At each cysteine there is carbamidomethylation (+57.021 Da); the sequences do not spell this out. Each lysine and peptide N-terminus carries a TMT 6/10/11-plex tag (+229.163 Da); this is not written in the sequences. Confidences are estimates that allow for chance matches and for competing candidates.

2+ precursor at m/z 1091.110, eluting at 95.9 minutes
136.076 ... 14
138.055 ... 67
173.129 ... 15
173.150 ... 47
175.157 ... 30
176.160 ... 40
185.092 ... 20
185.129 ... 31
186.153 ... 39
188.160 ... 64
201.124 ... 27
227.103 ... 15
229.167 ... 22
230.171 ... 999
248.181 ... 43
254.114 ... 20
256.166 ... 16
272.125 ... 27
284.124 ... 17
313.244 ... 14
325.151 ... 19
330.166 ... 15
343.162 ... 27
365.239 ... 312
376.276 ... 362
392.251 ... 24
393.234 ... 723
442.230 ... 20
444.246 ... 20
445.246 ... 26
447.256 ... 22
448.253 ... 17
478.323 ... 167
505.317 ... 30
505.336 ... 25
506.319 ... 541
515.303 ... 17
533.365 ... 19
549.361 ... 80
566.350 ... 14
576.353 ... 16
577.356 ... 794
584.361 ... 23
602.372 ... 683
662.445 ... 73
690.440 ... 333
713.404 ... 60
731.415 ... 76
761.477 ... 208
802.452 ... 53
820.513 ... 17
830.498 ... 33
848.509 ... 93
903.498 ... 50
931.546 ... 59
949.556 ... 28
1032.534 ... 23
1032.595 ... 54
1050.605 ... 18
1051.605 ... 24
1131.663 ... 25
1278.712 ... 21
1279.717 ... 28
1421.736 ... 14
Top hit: YIAIASTTVETAEPEK (confidence 0.99)
Chemical formula: C92[13C]8H163N19[15N]2O32; Monoisotopic mass: 2180.1982 Da; Backbone bonds with an ion: 15 of 15; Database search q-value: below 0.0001; Source protein: Rab GDP dissociation inhibitor alpha (Gdi1, P50396); Species: Mus musculus; Order taken from the database: none
Peaks accounted for:
* 230.171 = whole tag
* 577.356 = b3
* 393.234 = b1
* 602.372 = y3
* 506.319 = b2
* 376.276 = y1
* 690.440 = b4
* 365.239 = a1
* 761.477 = b5
* 478.323 = a2
* 848.509 = b6
* 549.361 = a3
* 731.415 = y4
* 662.445 = a4
* 713.404 = y4-H2O
* 931.546 = b7-H2O
* 1032.595 = b8-H2O
* 802.452 = y5
* 903.498 = y6
* 830.498 = b6-H2O
* 185.129 = internal IA
* 505.317 = y2
* 949.556 = b7
* 1279.717 = b10 iso1
* 201.124 = internal TV
* 1131.663 = b9-H2O
* 1051.605 = b8 iso1
* 1032.534 = y7
* 584.361 = y3-H2O
* 1278.712 = b10
* 1050.605 = b8
* 820.513 = a6
* 256.166 = internal AIA
* 330.166 = internal TVE
* 227.103 = internal EP
* 173.129 = internal TV-CO
* 136.076 = immonium Y

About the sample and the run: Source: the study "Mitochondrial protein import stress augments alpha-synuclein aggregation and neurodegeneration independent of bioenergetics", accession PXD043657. Taxonomy: Mus musculus. Experimental condition: material: spinal cord, Triton X-100 insoluble fraction; extract: 0.5% Triton X-100 insoluble fraction. Digested with trypsin. Acquired on Orbitrap Fusion Lumos.